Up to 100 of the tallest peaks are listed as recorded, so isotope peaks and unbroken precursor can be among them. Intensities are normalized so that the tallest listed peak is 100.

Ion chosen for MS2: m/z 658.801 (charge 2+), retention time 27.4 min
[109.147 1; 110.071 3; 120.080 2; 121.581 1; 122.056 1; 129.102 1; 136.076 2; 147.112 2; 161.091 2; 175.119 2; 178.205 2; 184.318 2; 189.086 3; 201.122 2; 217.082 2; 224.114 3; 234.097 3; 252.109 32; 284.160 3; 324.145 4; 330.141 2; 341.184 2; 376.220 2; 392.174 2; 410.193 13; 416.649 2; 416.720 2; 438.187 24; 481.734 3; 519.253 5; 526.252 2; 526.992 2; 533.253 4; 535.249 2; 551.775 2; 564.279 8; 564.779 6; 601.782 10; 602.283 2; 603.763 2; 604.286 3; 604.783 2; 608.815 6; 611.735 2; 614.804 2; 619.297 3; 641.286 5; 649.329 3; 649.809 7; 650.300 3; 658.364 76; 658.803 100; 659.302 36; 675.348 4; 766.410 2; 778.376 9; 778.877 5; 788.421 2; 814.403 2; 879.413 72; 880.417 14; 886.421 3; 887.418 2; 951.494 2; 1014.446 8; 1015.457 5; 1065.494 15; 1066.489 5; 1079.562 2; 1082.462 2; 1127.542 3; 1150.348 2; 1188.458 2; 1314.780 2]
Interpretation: GGHWPYGAVGC[Carbamidomethyl]R
How sure: near certain, 99%
Runners-up: -
Modifications: carbamidomethylation on C11
Elemental formula: C58H81N19O15S
Monoisotopic mass: 1315.5880 Da
Matched intensity: 62%
Cleavages seen: 7 of 11
Observed mass: 1315.587 Da
Residues whose order the peaks leave open: G7-V9, G10-C11
Fragment annotation:
ion	m/z
H immonium	110.071
Y immonium	136.076
y1	175.119
a3	224.114
b3-H2O	234.097
b3	252.109
HW internal	324.145
y3	392.174
a4	410.193
b4	438.187
y9++	533.253
b5	535.249
y10++	601.782
y10++ isotope	602.283
y6	619.297
p-H2O++	649.809
p-NH3++	650.300
p++	658.803
p++ isotope	659.302
y8	879.413
y8 isotope	880.417
y9	1065.494
y9 isotope	1066.489

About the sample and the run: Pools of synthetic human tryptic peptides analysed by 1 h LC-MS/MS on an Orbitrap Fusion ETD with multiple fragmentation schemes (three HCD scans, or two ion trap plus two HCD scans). Sample details: run type: standard. The method of fragmentation was HCD. Sample: chemically synthesised peptides.